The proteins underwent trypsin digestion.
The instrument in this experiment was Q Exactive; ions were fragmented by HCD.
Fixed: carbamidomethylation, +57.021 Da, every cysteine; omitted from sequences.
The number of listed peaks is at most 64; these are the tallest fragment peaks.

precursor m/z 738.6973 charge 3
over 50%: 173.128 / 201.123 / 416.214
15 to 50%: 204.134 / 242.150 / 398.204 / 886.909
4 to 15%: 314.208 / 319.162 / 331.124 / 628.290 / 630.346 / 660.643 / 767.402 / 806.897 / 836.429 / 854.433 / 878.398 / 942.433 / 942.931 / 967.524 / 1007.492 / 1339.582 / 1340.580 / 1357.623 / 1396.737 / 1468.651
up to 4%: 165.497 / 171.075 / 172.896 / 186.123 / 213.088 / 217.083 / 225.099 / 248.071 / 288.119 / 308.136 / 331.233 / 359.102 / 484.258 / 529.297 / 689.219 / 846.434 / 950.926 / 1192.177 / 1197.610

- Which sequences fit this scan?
  SILQCSENSEVISHTIPN(+0.98)GK [secure]

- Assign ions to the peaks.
  a2 = 173.128, y2-H2O = 186.123, b2 = 201.123, y2 = 204.134, int PN(+0.98) = 213.088, int SE = 217.083, int SH = 225.099, int LQ = 242.150, int CS = 248.071, b3 = 314.208, y3 = 319.162, int SEN = 331.124, y4-H2O = 398.204, y4 = 416.214, y9++ = 484.258, y5 = 529.297, y6 = 630.346, y7 = 767.402, y15++ = 806.897, y8-H2O = 836.429, y8 = 854.433, y16-NH3++ = 878.398, y16++ = 886.909, y17-NH3++ = 942.433, y17-NH3++ M+1 = 942.931, y17++ = 950.926, y9 = 967.524, y18++ = 1007.492

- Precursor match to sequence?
  Compared with the calculated m/z (738.6951), the error amounts to +3.0 ppm.

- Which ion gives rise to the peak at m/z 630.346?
  The annotation at m/z 630.346 is y6, which stands for the last 6 residues (TIPNGK), charge 1+.

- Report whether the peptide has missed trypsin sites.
  Zero missed sites.